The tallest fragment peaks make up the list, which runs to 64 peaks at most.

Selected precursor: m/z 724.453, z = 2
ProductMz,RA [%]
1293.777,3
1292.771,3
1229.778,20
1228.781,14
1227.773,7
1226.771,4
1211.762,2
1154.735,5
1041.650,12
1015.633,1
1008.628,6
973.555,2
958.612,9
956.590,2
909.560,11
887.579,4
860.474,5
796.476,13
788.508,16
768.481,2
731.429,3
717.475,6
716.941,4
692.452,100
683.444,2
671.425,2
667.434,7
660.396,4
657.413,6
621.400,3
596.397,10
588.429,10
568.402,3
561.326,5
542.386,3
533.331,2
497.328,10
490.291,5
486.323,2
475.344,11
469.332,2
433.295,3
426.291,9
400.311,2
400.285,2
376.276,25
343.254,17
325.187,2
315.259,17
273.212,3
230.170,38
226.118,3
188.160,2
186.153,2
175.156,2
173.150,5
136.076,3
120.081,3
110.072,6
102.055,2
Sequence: [+229.1629]-LM[+15.9949]AVAELVK[+229.1629]
Conf.: 0.99
Other candidates: none found
Mods: a TMT 6/10/11-plex tag on the N-terminus, oxidation on M2 and a TMT 6/10/11-plex tag on K9
Matched intensity: 74%
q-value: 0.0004
Protein: CWF19-like protein 1 (Cwf19l1, A6JHE9)
Location: 248-256
Organism: Rattus norvegicus
Residues whose order the peaks leave open: none
Annotated peaks: y1 at 376.276, y2 at 475.344, y3 at 588.429, y4 at 717.475, y5 at 788.508, y6 at 887.579, y7 at 958.612, b1 at 343.254, b2 at 490.291, b3 at 561.326, b4 at 660.396, b5 at 731.429, b6 at 860.474, b7 at 973.555, y8-CH4SO at 1041.650, b2-CH4SO at 426.291, b3-CH4SO at 497.328, b4-CH4SO at 596.397, b5-CH4SO at 667.434, b6-CH4SO at 796.476, b7-CH4SO at 909.560, b8-CH4SO at 1008.628, a1 at 315.259, a3 at 533.331, parent-CH4SO²⁺ at 692.452, E immonium at 102.055, intact tag at 230.170

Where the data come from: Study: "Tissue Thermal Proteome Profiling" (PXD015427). The material is from Rattus norvegicus. The protease here was trypsin. Recorded with HCD fragmentation (instrument: Q Exactive).